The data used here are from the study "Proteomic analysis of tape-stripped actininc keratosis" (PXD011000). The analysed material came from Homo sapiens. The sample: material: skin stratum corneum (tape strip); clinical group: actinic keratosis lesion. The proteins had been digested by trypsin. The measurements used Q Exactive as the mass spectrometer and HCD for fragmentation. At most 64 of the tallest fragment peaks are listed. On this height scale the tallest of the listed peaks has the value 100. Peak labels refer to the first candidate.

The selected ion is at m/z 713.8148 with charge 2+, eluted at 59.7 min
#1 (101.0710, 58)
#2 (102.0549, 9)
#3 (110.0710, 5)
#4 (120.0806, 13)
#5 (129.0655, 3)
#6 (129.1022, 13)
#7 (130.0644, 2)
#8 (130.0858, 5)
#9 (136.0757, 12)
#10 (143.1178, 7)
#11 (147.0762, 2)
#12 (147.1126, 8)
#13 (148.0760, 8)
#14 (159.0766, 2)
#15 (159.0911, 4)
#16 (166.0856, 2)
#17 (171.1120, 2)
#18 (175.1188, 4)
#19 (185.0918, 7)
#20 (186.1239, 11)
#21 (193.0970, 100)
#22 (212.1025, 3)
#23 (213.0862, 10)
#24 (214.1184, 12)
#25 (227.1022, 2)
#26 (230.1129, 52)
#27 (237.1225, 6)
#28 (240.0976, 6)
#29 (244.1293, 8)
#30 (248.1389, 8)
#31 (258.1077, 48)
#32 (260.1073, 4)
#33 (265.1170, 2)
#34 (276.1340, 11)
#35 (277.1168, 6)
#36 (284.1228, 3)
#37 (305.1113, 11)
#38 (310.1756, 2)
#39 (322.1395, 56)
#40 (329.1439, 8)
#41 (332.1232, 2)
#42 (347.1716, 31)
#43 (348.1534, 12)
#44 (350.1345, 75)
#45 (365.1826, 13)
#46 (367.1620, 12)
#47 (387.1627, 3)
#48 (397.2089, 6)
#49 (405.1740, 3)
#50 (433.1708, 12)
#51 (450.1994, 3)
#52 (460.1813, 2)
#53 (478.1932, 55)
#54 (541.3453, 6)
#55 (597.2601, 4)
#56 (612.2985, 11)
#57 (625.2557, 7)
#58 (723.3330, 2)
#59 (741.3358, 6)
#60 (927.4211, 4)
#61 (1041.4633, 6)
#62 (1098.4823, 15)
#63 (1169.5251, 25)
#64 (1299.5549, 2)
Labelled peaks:
y1 +K: 147.1126
y2 +Y: 310.1756
y3 +S: 397.2089
y6 +GSA: 612.2985
y7 +E: 741.3358
y8 +W: 927.4211
y10 +GG: 1041.4633
y11 +G: 1098.4823
y12 +A: 1169.5251
b1 +(cam)-A: 129.0655
b2 +E: 258.1077
b3 +A: 329.1439
y1-H2O: 129.1022
y1-NH3: 130.0858
y7-H2O: 723.3330
b2-H2O: 240.0976
a1: 101.0710
a2: 230.1129
internal-ASY: 322.1395
internal-WEGS: 460.1813
immonium E: 102.0549
immonium Y: 136.0757
immonium W: 159.0911
Matches: {"(cam)-AEAGGGWEGSASYK": "80%", "AE(cam)AGGGWEGSASYK": "5%"}
Protein: WW domain-binding protein 2 (WBP2, Q969T9) | Protein's organism: Homo sapiens | Measured neutral mass: 1425.615 Da